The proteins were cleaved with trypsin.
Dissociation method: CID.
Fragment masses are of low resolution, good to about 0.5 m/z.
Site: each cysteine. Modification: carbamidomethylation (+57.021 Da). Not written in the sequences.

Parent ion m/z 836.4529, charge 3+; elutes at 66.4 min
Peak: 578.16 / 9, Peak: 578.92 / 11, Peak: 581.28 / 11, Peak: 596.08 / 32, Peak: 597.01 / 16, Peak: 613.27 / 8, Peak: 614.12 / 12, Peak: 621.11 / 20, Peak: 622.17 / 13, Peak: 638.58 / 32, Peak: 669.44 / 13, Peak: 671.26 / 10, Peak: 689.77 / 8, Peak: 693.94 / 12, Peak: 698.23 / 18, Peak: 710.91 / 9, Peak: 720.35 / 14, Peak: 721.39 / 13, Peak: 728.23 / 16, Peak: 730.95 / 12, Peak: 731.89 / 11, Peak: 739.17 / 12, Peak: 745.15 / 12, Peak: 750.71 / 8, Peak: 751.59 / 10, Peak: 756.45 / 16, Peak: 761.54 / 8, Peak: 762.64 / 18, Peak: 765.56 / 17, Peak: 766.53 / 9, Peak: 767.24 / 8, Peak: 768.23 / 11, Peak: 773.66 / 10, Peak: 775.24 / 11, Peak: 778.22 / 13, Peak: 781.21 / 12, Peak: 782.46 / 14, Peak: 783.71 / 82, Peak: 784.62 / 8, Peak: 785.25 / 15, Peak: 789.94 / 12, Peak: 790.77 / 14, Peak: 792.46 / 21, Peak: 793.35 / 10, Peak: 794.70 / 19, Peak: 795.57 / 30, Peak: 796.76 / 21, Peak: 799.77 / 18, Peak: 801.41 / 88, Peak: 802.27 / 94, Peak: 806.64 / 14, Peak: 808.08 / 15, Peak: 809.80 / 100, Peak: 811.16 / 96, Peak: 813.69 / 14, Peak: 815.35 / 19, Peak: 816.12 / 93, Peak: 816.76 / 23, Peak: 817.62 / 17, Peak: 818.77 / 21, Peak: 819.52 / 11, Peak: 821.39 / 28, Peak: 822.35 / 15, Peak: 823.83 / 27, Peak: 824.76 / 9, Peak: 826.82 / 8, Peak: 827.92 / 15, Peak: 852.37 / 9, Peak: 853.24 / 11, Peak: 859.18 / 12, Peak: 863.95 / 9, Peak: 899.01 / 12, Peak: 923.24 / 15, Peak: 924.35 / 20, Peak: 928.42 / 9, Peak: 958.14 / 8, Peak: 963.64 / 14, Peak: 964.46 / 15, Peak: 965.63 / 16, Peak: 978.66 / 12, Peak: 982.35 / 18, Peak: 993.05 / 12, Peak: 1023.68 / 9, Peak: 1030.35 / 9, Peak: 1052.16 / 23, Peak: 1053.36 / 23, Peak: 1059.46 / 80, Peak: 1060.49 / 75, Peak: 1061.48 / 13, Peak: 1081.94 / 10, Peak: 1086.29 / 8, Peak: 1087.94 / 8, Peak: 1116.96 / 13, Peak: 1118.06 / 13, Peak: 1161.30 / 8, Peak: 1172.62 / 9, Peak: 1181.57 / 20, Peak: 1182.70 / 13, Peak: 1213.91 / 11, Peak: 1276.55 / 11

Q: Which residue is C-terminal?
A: Residue: lysine (K).

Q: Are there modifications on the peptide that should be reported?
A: No.

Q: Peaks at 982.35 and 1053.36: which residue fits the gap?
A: Gap: 71.01 | Match: alanine (A) | Residue mass: 71.04

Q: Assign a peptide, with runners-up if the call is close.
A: {"RVLVIGLGNSGCDIAAELSHVAQK": "near certain, 99%"}

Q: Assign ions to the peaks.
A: b5 at 581.28, b13(2+) at 671.26, y7 at 782.46, b19(2+) or y19(2+) at 963.64, y9 at 982.35, y10 at 1053.36, b22(2+) at 1116.96

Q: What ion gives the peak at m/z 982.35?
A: m/z 982.35 is due to y9, that is, the last 9 residues (AELSHVAQK), charge 1+.

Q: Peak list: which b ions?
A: b5, b13 and b22.

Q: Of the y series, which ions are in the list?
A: y7, y9 and y10.

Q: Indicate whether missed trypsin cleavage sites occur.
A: 1, C-terminal to R1.